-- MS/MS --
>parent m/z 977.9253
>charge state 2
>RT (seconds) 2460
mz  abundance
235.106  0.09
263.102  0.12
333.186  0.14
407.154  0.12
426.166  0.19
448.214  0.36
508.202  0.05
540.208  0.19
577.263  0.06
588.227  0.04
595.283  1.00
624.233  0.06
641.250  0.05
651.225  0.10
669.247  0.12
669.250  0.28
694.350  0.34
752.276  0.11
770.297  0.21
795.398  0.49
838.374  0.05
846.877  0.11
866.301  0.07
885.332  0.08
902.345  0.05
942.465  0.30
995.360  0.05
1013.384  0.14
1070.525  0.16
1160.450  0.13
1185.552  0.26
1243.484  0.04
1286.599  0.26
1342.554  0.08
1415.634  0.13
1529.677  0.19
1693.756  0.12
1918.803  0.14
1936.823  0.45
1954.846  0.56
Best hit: DFYNETDQFTVFDSAR 0.99
Molecular formula: C87H119N21O31 | Calculated monoisotopic mass: 1953.8381 Da | Bonds covered: 12 of 15 | Protein: Membrane alanine aminopeptidase (CCNA_01202, A0A0H3C5Y0) | Location: 646-661 | Species: Caulobacter vibrioides | Neutral mass: 1953.836 Da | Residues whose order the peaks leave open: D1-F2, S14-R16
Labelled peaks: 595.283 -> y5 | 1954.846 -> parent | 795.398 -> y7 | 448.214 -> y4 | 694.350 -> y6 | 942.465 -> y8 | 669.250 -> b5 | 1286.599 -> y11 | 1185.552 -> y10 | 770.297 -> b6 | 540.208 -> b4 | 1529.677 -> y13 | 426.166 -> b3 | 1070.525 -> y9 | 333.186 -> y3 | 1013.384 -> b8 | 1415.634 -> y12 | 1160.450 -> b9 | 407.154 -> int(YNE) | 263.102 -> b2 | 846.877 -> y14²⁺ | 235.106 -> a2 | 885.332 -> b7 | 1342.554 -> b11-H2O | 508.202 -> int(YNET) | 1243.484 -> b10-H2O

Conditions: The biological material was derived from Caulobacter vibrioides NA1000. Sample details: strain: NA1000; material: whole cells. Proteolytic enzyme: trypsin. The spectra were recorded on timsTOF Pro.